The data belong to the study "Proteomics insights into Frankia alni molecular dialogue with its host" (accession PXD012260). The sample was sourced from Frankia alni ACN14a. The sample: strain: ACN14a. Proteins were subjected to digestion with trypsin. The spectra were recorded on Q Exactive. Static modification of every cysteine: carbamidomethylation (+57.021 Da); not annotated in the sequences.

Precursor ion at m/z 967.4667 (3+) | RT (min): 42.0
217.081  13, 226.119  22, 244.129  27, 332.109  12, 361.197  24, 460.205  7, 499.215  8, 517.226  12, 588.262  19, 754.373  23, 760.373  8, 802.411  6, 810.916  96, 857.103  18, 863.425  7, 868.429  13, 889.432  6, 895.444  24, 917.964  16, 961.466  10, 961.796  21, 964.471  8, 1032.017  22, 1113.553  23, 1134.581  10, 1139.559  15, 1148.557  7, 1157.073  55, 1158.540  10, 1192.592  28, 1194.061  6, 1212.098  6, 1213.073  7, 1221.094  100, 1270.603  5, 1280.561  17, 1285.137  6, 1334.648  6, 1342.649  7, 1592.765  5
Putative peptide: SEDKGASYEVVDIPRDHLEAAQEWR
Confidence: 99%
Modifications: none
Monoisotopic mass: 2899.3737 Da
Explained intensity: 88%
Bond coverage: 14 of 24
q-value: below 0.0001
Observed mass: 2899.378 Da
Residues whose order the peaks leave open: S1-E2, E9-V10, P14-D16, H17-E19, A20-E23, W24-R25
Assigned peaks: b2 at 217.081 | int(DK) at 244.129 | b3 at 332.109 | y2 at 361.197 | b4 at 460.205 | b5-H2O at 499.215 | b5 at 517.226 | b6 at 588.262 | y12(2+) at 754.373 | y6 at 760.373 | y13-NH3(2+) at 802.411 | y13(2+) at 810.916 | y22(3+) at 857.103 | y14(2+) at 868.429 | y23(3+) at 895.444 | y15(2+) at 917.964 | precursor-H2O(3+) at 961.466 | precursor-NH3(3+) at 961.796 | y17(2+) at 1032.017 | y18(2+) at 1113.553 | y9 at 1139.559 | y19-NH3(2+) at 1148.557 | y19(2+) at 1157.073 | y20(2+) at 1192.592 | y21-H2O(2+) at 1212.098 | y21(2+) at 1221.094 | b23(2+) at 1270.603 | b12 at 1280.561 | y22(2+) at 1285.137 | y23(2+) at 1342.649